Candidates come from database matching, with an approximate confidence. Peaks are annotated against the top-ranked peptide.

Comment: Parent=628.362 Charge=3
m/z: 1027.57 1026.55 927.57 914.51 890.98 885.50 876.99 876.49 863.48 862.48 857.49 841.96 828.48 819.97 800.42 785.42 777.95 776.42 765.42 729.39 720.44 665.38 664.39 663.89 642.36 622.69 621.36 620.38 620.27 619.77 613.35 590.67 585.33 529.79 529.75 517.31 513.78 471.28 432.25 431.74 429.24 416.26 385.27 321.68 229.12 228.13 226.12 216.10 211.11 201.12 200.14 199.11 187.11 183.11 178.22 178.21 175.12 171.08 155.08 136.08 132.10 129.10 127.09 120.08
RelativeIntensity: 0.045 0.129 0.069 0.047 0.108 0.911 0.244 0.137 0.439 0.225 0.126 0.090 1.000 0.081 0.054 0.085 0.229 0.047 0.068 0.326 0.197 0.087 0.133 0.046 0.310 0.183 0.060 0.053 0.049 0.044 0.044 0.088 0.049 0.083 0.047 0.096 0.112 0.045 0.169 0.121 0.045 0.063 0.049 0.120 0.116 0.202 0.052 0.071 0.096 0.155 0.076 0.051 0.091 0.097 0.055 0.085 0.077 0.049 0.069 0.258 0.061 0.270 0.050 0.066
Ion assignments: 175.12 (y1), 416.26 (y3), 642.36 (y5), 321.68 (y5^2+), 729.39 (y6), 857.49 (y7), 429.24 (y7^2+), 620.38 (y10^2+), 663.89 (y11^2+), 720.44 (y12^2+), 777.95 (y13^2+), 828.48 (y14^2+), 885.50 (y15^2+), 590.67 (y15^3+), 228.13 (b2), 800.42 (b7), 621.36 (b11^2+), 819.97 (y14-NH3^2+), 876.49 (y15-H2O^2+), 876.99 (y15-NH3^2+), 211.11 (b2-NH3), 200.14 (a2), 622.69 (p-NH3^3+), 183.11 (internal-LS-H2O), 201.12 (internal-LS), 216.10 (internal-NT), 229.12 (internal-DL)
Best hit: INTDLSRILKSPEIQR 0.99
Modifications: none
Molecular formula: C81H143N25O26
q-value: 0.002
Precursor neutral mass: 1882.064 Da
Order not shown by the fragments: P12-E13, I14-Q15

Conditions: Sample species: Homo sapiens. Protease: none. How were the spectra acquired? On Orbitrap Fusion Lumos, using HCD.